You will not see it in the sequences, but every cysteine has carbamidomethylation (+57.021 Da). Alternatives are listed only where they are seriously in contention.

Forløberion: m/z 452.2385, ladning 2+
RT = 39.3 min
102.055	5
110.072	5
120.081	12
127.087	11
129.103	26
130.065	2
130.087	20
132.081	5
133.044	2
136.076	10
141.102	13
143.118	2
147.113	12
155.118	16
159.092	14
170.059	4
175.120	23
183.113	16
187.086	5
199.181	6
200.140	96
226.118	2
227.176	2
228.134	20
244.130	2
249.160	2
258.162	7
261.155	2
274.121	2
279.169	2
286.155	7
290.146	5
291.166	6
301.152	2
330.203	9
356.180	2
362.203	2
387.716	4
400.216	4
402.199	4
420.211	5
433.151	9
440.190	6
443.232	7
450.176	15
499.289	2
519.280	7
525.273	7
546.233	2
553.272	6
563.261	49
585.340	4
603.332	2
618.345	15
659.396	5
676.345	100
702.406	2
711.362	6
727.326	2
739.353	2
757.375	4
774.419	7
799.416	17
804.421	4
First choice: NIILCDR - 0.99
Molecular formula: C37H66N12O12S
Theoretical neutral mass: 902.4644 Da
Precursor error: -2.1 ppm
Bonds covered: 5 of 6
Source protein: NAD-dependent malic enzyme (CD630_10050, Q18AK8)
Species: Clostridioides difficile
Stretches of unproven order: N1-I2
Ions assigned: 676.345 (y(5)), 200.140 (a(2)), 563.261 (y(4)), 175.120 (y(1)), 228.134 (b(2)), 450.176 (y(3)), 433.151 (y(3)-NH3), 443.232 (parent-H2O^2), 199.181 (II-CO internal), 290.146 (y(2)), 227.176 (II internal), 133.044 (Imm-C(cam)), 546.233 (y(4)-NH3), 274.121 (LC internal)

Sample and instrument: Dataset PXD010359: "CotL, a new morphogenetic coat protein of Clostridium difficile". Sample species: Clostridioides difficile 630. Sample details: strain: 630; material: spores; extract: total spore proteins, urea 8 M. Protein cleavage by trypsin. Mass spectrometer Q Exactive HF, fragmentation HCD.